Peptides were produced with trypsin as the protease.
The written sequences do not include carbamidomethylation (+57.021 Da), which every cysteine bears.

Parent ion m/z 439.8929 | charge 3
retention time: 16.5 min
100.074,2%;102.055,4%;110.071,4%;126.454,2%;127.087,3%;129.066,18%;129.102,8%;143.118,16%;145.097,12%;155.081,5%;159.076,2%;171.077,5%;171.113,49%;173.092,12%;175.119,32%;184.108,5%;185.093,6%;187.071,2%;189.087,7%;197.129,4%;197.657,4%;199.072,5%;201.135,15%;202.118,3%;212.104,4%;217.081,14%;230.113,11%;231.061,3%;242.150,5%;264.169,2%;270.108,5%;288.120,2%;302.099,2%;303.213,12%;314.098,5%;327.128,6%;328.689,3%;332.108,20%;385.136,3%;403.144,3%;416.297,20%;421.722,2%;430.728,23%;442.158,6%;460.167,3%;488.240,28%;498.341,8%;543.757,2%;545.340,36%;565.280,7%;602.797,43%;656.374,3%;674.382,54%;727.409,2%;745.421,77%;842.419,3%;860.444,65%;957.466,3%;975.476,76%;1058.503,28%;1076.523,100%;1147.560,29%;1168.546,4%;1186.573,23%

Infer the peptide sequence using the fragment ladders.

Neutral precursor mass: 1316.657 Da, from m/z 439.8929 at charge 3+.

The y-ion series, read from the C-terminus, with a start of 19.018 (water plus a proton):
y1 175.119: +156.101 = R
y2 303.213: +128.094 = K
y3 416.297: +113.084 = L/I
y4 545.340: +129.043 = E
y5 674.382: +129.042 = E
y6 745.421: +71.039 = A
y7 860.444: +115.023 = D
y8 975.476: +115.032 = D
y9 1076.523: +101.047 = T
y10 1147.560: +71.037 = A
From the last y ion to the intact peptide (MH+): 170.10 = maybe A + V, or G + L/I; order not shown

Reading from the N-terminal end, the b series starts at a proton (1.007):
b2 171.113: +170.106 = maybe A + V, or G + L/I; order not shown
b3 242.150: +71.037 = A

Combined: <170.106>ATDDAEELKR. These steps give only the mass of each gap. L stands for leucine or isoleucine, which have the same mass.

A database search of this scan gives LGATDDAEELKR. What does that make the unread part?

The gap of 170.106 is LG, calculated 170.106.
The whole peptide comes to 1316.657 Da, against 1316.657 measured.

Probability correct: 99%
Peak labels: 102.055 immonium E, 129.066 int. GA, 143.118 a2+, 145.097 int. AT-CO, 155.081 int. AT-H2O, 159.076 int. DA-CO, 171.113 b2+, 173.092 int. AT, 175.119 y1+, 187.071 int. DA, 189.087 int. TD-CO, 199.072 int. TD-H2O, 212.104 int. GAT-H2O, 217.081 int. TD, 230.113 int. GAT, 231.061 int. DD, 242.150 b3+, 264.169 y4-H2O++, 270.108 int. ATD-H2O, 288.120 int. ATD, 302.099 int. DDA, 303.213 y2+, 314.098 int. TDD-H2O, 328.689 y5-H2O++, 332.108 int. TDD, 403.144 int. ATDD, 416.297 y3+, 421.722 y7-H2O++, 430.728 y7++, 488.240 y8++, 545.340 y4+, 565.280 y10-H2O++, 602.797 y11++, 656.374 y5-H2O+, 674.382 y5+, 727.409 y6-H2O+, 745.421 y6+, 860.444 y7+, 957.466 y8-H2O+, 975.476 y8+, 1058.503 y9-H2O+, 1076.523 y9+, 1147.560 y10+, 1186.573 y11-H2O+